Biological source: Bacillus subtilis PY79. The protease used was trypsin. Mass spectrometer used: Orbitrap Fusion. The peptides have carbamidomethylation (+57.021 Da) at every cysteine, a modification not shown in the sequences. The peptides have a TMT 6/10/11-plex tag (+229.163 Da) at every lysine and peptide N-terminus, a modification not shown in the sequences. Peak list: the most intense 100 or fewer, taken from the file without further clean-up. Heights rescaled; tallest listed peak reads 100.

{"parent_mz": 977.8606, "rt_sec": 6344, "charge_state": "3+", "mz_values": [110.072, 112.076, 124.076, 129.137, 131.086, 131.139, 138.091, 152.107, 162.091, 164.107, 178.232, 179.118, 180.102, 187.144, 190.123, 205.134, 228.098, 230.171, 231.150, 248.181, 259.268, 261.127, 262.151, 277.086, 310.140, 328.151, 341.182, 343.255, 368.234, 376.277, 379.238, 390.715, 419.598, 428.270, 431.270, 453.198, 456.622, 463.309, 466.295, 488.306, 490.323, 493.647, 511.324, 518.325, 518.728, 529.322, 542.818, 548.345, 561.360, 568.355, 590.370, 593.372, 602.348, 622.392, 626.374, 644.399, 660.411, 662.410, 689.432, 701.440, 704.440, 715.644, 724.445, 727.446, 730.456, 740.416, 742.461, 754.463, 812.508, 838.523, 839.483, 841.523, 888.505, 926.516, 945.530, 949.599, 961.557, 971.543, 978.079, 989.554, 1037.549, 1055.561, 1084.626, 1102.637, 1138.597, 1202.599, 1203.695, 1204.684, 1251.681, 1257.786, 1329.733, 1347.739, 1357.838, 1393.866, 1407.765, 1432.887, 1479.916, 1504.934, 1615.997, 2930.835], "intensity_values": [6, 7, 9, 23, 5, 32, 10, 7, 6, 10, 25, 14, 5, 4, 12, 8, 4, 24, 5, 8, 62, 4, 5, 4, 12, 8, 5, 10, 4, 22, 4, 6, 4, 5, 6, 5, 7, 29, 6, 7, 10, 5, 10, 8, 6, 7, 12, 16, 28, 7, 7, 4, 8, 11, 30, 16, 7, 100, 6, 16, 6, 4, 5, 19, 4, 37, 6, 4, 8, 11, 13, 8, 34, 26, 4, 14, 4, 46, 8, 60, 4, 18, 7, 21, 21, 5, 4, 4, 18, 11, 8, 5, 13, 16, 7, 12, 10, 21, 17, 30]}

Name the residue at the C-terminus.
K = lysine.

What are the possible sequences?
IFATPETLTGSLGVIM[Oxidation]ESVNYSK, firm

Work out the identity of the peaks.
129.137: reporter ion, 131.139: reporter ion, 230.171: tag ion, 261.127: int IM[Oxidation], 277.086: int M[Oxidation]E, 310.140: int TPE-18, 328.151: int TPE, 343.255: b(1), 376.277: y(1), 463.309: y(2), 490.323: b(2), 561.360: b(3), 626.374: y(3), 644.399: b(4)-18, 662.410: b(4), 740.416: y(4), 839.483: y(5), 888.505: b(6), 926.516: y(6), 961.557: a(7), 971.543: b(7)-18, 989.554: b(7), 1037.549: y(7)-18, 1055.561: y(7), 1084.626: b(8)-18, 1102.637: b(8), 1138.597: y(8)-64, 1202.599: y(8), 1203.695: b(9), 1251.681: y(9)-64, 1329.733: b(11)-18, 1347.739: b(11), 1407.765: y(11)-64

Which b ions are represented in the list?
b1, b2, b3, b4, b6, b7, b8, b9 and b11.

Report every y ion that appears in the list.
y1, y2, y3, y4, y5, y6, y7 and y8.